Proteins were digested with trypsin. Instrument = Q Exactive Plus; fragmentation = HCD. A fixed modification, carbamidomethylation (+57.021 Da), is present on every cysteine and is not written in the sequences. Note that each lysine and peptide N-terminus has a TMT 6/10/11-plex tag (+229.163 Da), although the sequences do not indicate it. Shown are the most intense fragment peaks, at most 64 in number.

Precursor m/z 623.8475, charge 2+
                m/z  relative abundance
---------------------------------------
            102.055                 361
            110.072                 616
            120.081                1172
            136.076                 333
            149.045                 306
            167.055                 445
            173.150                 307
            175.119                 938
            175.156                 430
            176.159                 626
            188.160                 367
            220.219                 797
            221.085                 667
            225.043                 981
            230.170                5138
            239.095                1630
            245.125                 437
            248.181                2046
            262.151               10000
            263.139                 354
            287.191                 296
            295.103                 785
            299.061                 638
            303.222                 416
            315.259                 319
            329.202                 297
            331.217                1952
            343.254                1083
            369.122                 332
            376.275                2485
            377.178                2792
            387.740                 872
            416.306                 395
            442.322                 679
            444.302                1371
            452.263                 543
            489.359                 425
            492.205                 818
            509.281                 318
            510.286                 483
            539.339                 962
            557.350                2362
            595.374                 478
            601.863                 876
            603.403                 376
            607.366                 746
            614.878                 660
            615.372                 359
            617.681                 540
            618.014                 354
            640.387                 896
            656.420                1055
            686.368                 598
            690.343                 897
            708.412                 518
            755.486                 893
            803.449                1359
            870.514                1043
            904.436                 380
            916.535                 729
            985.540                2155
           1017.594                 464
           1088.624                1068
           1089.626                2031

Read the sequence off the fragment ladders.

The neutral mass is 1245.680 Da for the 2+ precursor at m/z 623.8475.

y series, read from the C-terminus, beginning at water plus a proton (19.018):
y1 175.119: +156.101 = R
y2 262.151: +87.032 = S
y3 377.178: +115.027 = D
y4 492.205: +115.027 = maybe D
y6 690.343: +198.138 = maybe V + V
y8 904.436: +214.093 = a gap that fits D + V (order open)
MH+ minus the last y ion: 342.25 = L/I with the terminal +229.16

The b ions, taken from the N-terminus, build up from a proton (1.007):
b1 343.254: +342.247 = L/I with the terminal +229.16
b2 442.322: +99.068 = V
b3 557.350: +115.028 = D
b4 656.420: +99.070 = V
b5 755.486: +99.066 = V
b6 870.514: +115.028 = maybe D
b7 985.540: +115.026 = D
Step from the last b ion to MH+ less water: 243.14 = a gap that fits R + S (order open)

These steps get as far as LVDVV[115.028 Da]DSR, leaving the gaps open. L is written for L/I.

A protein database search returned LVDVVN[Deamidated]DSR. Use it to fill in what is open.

115.028: N[Deamidated], 115.027 by calculation
Whole peptide: calculated 1245.677 Da, measured 1245.680.

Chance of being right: 0.99
Fragment assignments: 262.15 is y(2), 230.17 is intact tag, 377.18 is y(3), 557.35 is b(3), 985.54 is b(7), 343.25 is b(1), 656.42 is b(4), 870.51 is b(6), 539.34 is b(3)-H2O, 175.12 is y(1), 690.34 is y(6), 755.49 is b(5), 492.21 is y(4), 442.32 is b(2), 245.13 is y(2)-NH3, 904.44 is y(8), 315.26 is a(1)